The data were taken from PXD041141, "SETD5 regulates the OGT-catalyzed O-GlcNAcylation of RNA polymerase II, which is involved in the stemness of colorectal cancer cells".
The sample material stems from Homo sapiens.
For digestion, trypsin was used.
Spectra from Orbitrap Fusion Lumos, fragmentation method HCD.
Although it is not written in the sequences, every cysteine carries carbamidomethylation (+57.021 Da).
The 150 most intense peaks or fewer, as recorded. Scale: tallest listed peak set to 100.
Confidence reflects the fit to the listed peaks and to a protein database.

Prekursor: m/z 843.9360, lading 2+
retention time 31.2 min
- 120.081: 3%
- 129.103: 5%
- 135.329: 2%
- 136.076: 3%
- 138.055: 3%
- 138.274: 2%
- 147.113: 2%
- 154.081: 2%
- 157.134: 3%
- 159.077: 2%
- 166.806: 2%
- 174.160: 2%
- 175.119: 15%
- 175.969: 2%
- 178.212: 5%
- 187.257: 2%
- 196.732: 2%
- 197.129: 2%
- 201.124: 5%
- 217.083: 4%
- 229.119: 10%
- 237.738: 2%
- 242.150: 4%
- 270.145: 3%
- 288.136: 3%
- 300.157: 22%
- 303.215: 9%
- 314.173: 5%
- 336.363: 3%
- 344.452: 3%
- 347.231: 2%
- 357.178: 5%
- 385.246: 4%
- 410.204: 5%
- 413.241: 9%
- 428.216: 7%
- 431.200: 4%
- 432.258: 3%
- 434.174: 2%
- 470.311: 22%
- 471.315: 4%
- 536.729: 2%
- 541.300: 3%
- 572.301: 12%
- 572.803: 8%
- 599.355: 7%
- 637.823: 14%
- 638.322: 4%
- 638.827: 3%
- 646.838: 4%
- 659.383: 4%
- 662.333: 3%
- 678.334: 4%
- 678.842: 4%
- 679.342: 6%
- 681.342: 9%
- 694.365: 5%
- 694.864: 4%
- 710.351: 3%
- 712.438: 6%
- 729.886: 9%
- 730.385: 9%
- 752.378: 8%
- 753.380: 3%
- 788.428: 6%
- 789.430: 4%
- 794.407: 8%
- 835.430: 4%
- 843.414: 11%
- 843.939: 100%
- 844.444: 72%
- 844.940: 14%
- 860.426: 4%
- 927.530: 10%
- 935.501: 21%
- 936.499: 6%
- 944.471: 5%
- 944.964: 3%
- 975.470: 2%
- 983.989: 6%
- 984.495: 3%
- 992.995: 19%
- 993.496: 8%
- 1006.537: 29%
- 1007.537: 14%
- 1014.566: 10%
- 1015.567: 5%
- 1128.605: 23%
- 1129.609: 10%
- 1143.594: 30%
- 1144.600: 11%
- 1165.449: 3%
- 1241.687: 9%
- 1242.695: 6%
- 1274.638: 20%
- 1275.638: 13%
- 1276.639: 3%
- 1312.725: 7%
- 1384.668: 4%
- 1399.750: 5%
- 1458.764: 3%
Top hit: VEAIMHAFENLEKR (confidence 0.99)
Modified residues: none | Calculated monoisotopic mass: 1685.8559 Da | Matched intensity: 64% | Bond coverage: 12 of 13 | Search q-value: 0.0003 | Source protein: Histone-lysine N-methyltransferase SETD5 (SETD5, Q9C0A6) | Residues: 515-528 | Protein's organism: Homo sapiens | Measured neutral mass: 1685.857 Da
Interpreted peaks: 120.081 [imm(F)] | 175.119 [y1] | 201.124 [a2] | 229.119 [b2] | 300.157 [b3] | 303.215 [y2] | 314.173 [internal EAI] | 357.178 [internal ENL] | 385.246 [a4] | 413.241 [b4] | 432.258 [y3] | 572.301 [y9(2+)] | 572.803 [y9(2+) 13C] | 637.823 [y10(2+)] | 638.322 [y10(2+) 13C] | 638.827 [y10(2+) 13C2] | 659.383 [y5] | 681.342 [b6] | 694.365 [y11(2+)] | 694.864 [y11(2+) 13C] | 729.886 [y12(2+)] | 730.385 [y12(2+) 13C] | 752.378 [b7] | 753.380 [b7 13C] | 788.428 [y6] | 789.430 [y6 13C] | 794.407 [y13(2+)] | 835.430 [precursor-NH3(2+)] | 843.939 [precursor(2+)] | 844.444 [precursor(2+) 13C] | 844.940 [precursor(2+) 13C2] | 935.501 [y7] | 936.499 [y7 13C] | 1006.537 [y8] | 1007.537 [y8 13C] | 1143.594 [y9] | 1144.600 [y9 13C] | 1274.638 [y10] | 1275.638 [y10 13C] | 1276.639 [y10 13C2] | 1384.668 [b12] | 1458.764 [y12]